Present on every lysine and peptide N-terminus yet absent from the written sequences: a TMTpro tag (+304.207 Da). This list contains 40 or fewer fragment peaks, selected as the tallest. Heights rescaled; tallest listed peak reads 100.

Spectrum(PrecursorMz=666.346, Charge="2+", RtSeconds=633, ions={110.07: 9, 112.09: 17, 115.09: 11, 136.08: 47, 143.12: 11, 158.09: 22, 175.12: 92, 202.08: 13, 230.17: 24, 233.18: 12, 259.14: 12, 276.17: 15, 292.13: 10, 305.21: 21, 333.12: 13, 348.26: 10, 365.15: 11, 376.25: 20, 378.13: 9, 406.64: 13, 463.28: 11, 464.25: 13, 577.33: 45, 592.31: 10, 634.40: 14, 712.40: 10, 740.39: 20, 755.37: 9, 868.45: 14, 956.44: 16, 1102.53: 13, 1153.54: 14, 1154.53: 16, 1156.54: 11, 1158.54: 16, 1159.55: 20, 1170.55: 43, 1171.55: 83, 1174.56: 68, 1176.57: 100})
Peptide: ASNYQSTTR 0.99
Mods: only the fixed ones
Formula: C49[13C]7H91N15[15N]2O20
Calculated monoisotopic mass: 1330.6802 Da
Share of listed intensity explained: 44%
Cleavages seen: 7 of 8
Protein: Cilia- and flagella-associated protein 20 (CFAP20, Q9Y6A4)
Residues: 105-113
Taxon: Homo sapiens
Order not shown by the fragments: S6-T7
Explained peaks: 112.09 is imm R-NH3 | 136.08 is imm Y | 158.09 is y1-NH3 | 175.12 is y1 | 259.14 is y2-NH3 | 276.17 is y2 | 305.21 is whole tag | 348.26 is a1 | 365.15 is SNY internal | 376.25 is b1 | 463.28 is b2 | 464.25 is y4 | 577.33 is b3 | 592.31 is y5 | 712.40 is a4 | 740.39 is b4 | 755.37 is y6 | 868.45 is b5 | 956.44 is y8

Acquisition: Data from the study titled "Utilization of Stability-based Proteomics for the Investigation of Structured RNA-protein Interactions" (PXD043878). The sample material stems from Homo sapiens. Conditions of this sample: strain: LNCaP; material: nuclear lysate. Protease: trypsin. The fragmentation method was HCD, and the measurements were made on Orbitrap Exploris 480.